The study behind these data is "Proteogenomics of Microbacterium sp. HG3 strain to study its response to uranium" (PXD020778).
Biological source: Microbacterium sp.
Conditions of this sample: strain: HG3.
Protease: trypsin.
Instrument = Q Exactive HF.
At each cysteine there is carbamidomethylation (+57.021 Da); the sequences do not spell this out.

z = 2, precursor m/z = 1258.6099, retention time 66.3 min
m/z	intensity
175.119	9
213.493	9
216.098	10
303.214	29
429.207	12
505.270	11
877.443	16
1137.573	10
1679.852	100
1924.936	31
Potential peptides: {"SQAAAYGGMPTSGTVFISVADSDKR": "90%"}
Formula: C107H170N30O38S
Calculated monoisotopic mass: 2515.2013 Da
Explained intensity: 96%
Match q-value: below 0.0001
Source protein: Carbamoyl phosphate synthase large chain (carB, A0AAJ5VEA5)
Residues: 945-969
Precursor neutral mass: 2515.205 Da
Residues whose order the peaks leave open: S1-Q2, G7-M9, P10-V15, F16-I17, S18-D21, S22-D23
Peak annotations:
* 175.119 = y1+
* 303.214 = y2+
* 505.270 = y4+
* 877.443 = y8+
* 1137.573 = y10+
* 1679.852 = y16+
* 1924.936 = y19+
* 216.098 = b2+
* 429.207 = b5+